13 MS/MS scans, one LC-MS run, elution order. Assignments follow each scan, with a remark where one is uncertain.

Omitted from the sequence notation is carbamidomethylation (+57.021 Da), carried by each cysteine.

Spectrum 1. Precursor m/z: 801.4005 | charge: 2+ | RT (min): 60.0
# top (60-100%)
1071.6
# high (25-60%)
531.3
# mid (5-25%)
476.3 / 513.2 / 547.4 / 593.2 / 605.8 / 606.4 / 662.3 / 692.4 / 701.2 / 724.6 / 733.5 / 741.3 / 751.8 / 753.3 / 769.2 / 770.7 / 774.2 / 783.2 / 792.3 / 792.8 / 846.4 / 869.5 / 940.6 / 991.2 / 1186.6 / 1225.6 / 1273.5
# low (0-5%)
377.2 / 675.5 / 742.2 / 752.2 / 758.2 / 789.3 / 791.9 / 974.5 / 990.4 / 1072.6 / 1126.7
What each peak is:
- 1071.6: y10
- 531.3: b5
- 792.3: precursor-H2O++
- 1186.6: y11
- 662.3: y6
- 733.5: y7
- 940.6: b9
- 513.2: b5-H2O
- 1225.6: b12
- 846.4: y8
- 476.3: y4
- 692.4: y13-H2O++
- 547.4: y5
- 1273.5: y12
- 869.5: b8
- 1126.7: b11
- 377.2: y3
- 974.5: y9
- 1072.6: y10 13C
Rank 1: LSQSDPQLADAVETK (prob. 99%)
Order not shown by the fragments: L1-Q3, E13-K15

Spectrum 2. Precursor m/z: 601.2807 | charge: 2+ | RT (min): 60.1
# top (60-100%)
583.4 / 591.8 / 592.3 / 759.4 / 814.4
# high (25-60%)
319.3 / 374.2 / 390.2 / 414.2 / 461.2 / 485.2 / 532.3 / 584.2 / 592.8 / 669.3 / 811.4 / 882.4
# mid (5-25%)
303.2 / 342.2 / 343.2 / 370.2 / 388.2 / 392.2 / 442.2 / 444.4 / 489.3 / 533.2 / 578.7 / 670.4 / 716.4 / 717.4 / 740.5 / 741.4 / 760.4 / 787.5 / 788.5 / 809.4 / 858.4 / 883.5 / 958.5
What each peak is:
- 591.8: precursor-H2O++
- 814.4: y7
- 485.2: b5
- 374.2: y3
- 370.2: b4-H2O
- 958.5: y9
- 388.2: b4
- 489.3: y4
- 303.2: y2
Rank 1: WGGSPLDDAQR (prob. 99%)
Order not shown by the fragments: W1-G2, G3-S4, L6-D7, Q10-R11

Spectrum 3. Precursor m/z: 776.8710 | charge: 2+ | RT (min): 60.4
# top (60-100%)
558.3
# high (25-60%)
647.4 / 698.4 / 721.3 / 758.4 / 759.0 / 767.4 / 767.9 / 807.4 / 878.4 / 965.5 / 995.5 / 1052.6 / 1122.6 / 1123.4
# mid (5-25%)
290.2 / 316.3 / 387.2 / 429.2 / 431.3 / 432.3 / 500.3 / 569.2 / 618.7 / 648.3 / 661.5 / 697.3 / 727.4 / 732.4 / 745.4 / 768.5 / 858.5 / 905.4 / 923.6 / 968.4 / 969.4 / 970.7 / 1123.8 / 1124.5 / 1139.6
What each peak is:
- 767.4: precursor-H2O++
- 1052.6: y10
- 807.4: y7
- 1123.4: y11
- 878.4: y8
- 647.4: y6
- 965.5: y9
- 432.3: y4
- 316.3: b3
- 745.4: b8
- 727.4: b8-H2O
- 429.2: b4
- 648.3: y6 13C
- 290.2: y2
- 500.3: b5
- 905.4: b9
Rank 1: MALLASSACSQAADR selected as M+1 (prob. 90%)
Order not shown by the fragments: M1-L3, S10-Q11, D14-R15

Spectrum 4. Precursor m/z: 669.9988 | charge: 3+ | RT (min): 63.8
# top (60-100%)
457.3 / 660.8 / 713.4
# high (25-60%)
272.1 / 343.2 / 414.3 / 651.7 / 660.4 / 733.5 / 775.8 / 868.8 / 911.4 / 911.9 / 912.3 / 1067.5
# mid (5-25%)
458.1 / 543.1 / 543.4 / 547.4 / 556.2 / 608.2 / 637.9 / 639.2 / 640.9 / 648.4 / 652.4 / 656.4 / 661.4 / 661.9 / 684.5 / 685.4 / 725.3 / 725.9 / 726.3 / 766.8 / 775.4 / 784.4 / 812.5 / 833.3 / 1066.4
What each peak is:
- 713.4: y7
- 272.1: y2
- 911.4: y18++
- 868.8: b18++
- 414.3: y4
- 733.5: y14++ or b15++
- 343.2: y3
- 648.4: b13++
- 833.3: b17++
- 608.2: y18+++
- 652.4: a7
- 656.4: y6
- 639.2: b13-H2O++ or y6-NH3
Rank 1: SVSATPHEGGCVLGIEAAPR (prob. 90%)
Order not shown by the fragments: S1-V2, S3-L13, I15-E16, P19-R20

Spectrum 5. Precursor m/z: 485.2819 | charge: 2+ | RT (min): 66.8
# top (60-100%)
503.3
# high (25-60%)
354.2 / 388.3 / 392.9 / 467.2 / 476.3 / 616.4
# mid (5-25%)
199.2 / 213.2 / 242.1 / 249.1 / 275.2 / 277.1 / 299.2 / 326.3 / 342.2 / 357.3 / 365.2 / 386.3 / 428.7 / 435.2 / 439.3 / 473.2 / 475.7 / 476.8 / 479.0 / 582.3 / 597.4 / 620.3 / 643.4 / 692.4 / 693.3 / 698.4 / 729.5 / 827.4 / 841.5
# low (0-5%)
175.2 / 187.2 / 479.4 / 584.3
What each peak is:
- 503.3: y4
- 388.3: y3
- 354.2: b3
- 616.4: y5
- 467.2: b4
- 476.3: precursor-H2O++
- 439.3: a4
- 582.3: b5
- 365.2: y6++
- 326.3: a3
- 275.2: y2
- 729.5: y6
- 213.2: a2
- 841.5: y7-NH3
Rank 1: (pyro)-QELIDLKK (prob. 99%)
Order not shown by the fragments: Q1-E2

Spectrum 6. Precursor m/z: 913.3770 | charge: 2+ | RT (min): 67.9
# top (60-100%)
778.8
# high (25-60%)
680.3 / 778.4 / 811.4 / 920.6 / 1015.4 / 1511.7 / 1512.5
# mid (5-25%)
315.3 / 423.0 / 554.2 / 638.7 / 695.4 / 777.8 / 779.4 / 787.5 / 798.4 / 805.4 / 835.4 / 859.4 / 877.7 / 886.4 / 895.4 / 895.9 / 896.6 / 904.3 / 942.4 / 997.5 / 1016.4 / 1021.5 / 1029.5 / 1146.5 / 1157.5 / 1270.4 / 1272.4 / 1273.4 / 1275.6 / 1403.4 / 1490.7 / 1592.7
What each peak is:
- 811.4: y7
- 680.3: y6
- 1511.7: y14
- 1015.4: b10
- 1272.4: y11
- 1275.6: b12
- 554.2: b6
- 1146.5: b11
- 315.3: b3
- 1403.4: b13
- 423.0: y4
- 904.3: precursor-H2O++
- 1490.7: b14
- 1016.4: b10 13C
- 1273.4: y11 13C
- 997.5: b10-H2O
- 1157.5: y10
- 1029.5: y9
- 942.4: y8
- 1592.7: y15-H2O
Rank 1: QSVPAADQSMMEQSTSE (prob. 98%)
Order not shown by the fragments: Q1-V3, P4-A6, T15-E17

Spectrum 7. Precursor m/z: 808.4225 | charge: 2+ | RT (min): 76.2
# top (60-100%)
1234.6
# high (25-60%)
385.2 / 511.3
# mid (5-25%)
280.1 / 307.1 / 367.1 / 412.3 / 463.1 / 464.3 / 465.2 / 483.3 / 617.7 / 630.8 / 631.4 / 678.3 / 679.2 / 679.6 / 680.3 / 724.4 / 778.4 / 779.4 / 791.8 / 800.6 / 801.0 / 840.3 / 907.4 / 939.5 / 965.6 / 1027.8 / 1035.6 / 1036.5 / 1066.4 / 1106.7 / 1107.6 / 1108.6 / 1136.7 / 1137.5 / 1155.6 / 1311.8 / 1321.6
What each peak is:
- 511.3: b5
- 463.1: y4
- 1136.7: b11-NH3
- 678.3: y6
- 1137.5: b11-NH3 13C
- 307.1: y2
- 412.3: b4
- 679.2: y6 13C
- 483.3: a5
Rank 1: VALQVAQEVSQGVCK (prob. 90%)
Order not shown by the fragments: V1-Q4, A6-V9, S10-Q11, G12-V13, C14-K15

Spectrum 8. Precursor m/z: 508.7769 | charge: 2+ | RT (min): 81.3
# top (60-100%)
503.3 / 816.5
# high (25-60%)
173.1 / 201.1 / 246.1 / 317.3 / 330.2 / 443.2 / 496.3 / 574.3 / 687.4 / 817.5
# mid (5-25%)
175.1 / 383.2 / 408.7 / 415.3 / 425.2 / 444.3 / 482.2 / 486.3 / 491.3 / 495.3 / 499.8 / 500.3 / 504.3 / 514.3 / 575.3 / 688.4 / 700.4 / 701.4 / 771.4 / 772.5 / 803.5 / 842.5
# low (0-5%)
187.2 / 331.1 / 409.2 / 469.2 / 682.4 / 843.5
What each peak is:
- 816.5: y7
- 503.3: y4
- 574.3: y5
- 173.1: a2
- 201.1: b2
- 817.5: y7 13C
- 443.2: b4
- 317.3: y3
- 246.1: y2
- 687.4: y6
- 496.3: b5-H2O
- 330.2: b3
- 771.4: b7
- 700.4: b6
- 504.3: y4 13C
- 575.3: y5 13C
- 688.4: y6 13C
- 408.7: y7++
- 175.1: y1
- 499.8: precursor-H2O++
- 486.3: y4-NH3 or a5
- 842.5: b8
- 425.2: b4-H2O
- 772.5: b7 13C
- 444.3: b4 13C
- 701.4: b6 13C
- 514.3: b5
- 415.3: a4
- 843.5: b8 13C
- 682.4: b6-H2O
Rank 1: SIELAWAAR (prob. 99%)
Order not shown by the fragments: S1-I2

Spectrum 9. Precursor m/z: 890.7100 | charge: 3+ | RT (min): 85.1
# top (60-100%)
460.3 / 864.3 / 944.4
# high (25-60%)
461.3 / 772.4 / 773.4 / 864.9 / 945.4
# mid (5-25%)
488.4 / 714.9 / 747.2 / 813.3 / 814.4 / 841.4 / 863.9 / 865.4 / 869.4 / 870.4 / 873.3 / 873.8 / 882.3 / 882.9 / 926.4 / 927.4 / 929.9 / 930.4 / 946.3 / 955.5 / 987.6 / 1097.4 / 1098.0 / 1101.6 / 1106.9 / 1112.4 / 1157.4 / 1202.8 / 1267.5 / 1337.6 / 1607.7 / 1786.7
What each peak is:
- 460.3: y4
- 944.4: b8
- 864.3: y16++
- 772.4: y7
- 773.4: y7 13C
- 461.3: y4 13C
- 926.4: b8-H2O
- 813.3: b7
- 929.9: y17++
- 869.4: y8-NH3
Rank 1: FEATFGCMPDSPNCAVNPSQPSEK (prob. 60%); alternatively another sequence or form (prob. 40%)

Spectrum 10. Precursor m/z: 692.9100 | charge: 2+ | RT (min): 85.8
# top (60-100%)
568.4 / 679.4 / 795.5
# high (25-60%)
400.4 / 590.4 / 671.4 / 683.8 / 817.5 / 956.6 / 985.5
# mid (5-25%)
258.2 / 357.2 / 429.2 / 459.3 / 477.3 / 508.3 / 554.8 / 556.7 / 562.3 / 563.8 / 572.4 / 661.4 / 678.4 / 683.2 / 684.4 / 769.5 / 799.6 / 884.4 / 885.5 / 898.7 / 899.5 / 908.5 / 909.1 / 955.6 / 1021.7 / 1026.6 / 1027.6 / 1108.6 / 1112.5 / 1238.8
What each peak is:
- 568.4: y6
- 795.5: y8
- 679.4: y7-NH3
- 400.4: y4
- 817.5: b7
- 683.8: precursor-H2O++
- 671.4: b6-H2O
- 590.4: b5
- 985.5: b9
- 908.5: y9
- 799.6: b7-H2O
- 678.4: y7-H2O
- 1108.6: y11
- 572.4: b5-H2O
- 562.3: a5
- 459.3: b4-H2O
- 1238.8: b12
- 661.4: a6
- 1021.7: y10
- 477.3: b4
- 554.8: y11++
Rank 1: LYSLLVQPAPGVK (prob. 99%)
Order not shown by the fragments: L1-Y2, V6-Q7, P8-A9, P10-V12

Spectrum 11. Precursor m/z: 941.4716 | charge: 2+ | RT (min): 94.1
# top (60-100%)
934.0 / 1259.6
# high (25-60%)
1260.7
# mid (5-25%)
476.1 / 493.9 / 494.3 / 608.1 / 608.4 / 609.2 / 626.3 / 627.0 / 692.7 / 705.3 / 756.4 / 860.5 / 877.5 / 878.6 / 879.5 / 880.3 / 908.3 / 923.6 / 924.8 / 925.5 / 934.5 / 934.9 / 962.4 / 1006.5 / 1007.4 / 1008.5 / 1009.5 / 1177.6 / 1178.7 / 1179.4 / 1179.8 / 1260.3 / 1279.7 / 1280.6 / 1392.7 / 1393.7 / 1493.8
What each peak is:
- 1259.6: y13-H2O
- 1177.6: b11
- 1006.5: y10
- 860.5: y9-NH3
- 705.3: y7
Rank 1: QTYVLTGIEGDLTTEGGK (prob. 60%); alternatively another sequence or form (prob. 40%)

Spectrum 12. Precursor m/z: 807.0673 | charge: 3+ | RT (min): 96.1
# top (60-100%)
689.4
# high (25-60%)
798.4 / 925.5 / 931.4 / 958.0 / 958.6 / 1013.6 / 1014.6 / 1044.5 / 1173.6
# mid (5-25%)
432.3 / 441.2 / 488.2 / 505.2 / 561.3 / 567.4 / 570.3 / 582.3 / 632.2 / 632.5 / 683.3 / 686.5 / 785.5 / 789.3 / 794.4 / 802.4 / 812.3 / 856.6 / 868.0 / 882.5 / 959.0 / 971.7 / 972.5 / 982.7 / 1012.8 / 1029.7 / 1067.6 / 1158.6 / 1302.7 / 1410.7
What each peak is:
- 689.4: b7
- 958.0: y18++
- 686.5: y7
- 561.3: b10++
- 1302.7: b12-H2O
- 785.5: y8
- 505.2: b5
- 1410.7: y14-NH3
- 971.7: y10
- 488.2: b5-NH3
- 856.6: y9
Rank 1: NGDFAPSRFEAQQDAVNLLAGAK (prob. 90%)
Order not shown by the fragments: N1-A5, P6-S7, R8-E10, A11-Q13, N17-K23

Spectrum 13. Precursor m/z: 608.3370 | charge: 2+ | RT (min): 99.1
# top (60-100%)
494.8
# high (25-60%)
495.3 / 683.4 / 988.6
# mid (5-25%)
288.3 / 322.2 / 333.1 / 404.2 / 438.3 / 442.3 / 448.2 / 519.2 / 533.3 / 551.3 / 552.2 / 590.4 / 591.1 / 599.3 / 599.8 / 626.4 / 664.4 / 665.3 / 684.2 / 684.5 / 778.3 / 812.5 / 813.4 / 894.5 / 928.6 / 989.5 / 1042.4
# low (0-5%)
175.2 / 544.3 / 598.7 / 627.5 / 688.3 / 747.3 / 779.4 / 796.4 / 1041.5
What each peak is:
- 494.8: y8++
- 988.6: y8
- 533.3: b6-H2O
- 665.3: y5
- 552.2: y4
- 778.3: y6
- 551.3: b6
- 989.5: y8 13C
- 322.2: y2
- 664.4: b7
- 438.3: b5
- 599.3: precursor-H2O++
- 333.1: y5++
- 894.5: b9
- 1041.5: b10
- 175.2: y1
- 544.3: y9++
Rank 1: AGVPIIIDDFR (prob. 99%)
Order not shown by the fragments: A1-G2, P4-I5

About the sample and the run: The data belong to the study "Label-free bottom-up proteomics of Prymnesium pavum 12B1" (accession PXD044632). Sample source (organism): Prymnesium parvum. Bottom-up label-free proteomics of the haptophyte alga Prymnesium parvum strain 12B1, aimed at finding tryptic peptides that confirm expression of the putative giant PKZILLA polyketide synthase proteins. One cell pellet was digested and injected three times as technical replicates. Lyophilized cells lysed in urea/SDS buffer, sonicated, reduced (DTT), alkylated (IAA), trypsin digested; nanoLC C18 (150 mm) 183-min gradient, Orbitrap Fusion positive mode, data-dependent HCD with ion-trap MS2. Recorded for this sample: strain: 12B1; material: lyophilized cell pellet; extract: tryptic peptides (urea/SDS lysate). Digestion: trypsin. Spectra from Orbitrap Fusion, fragmentation method CID. Fragments were measured at unit resolution, so match them within 0.5 m/z.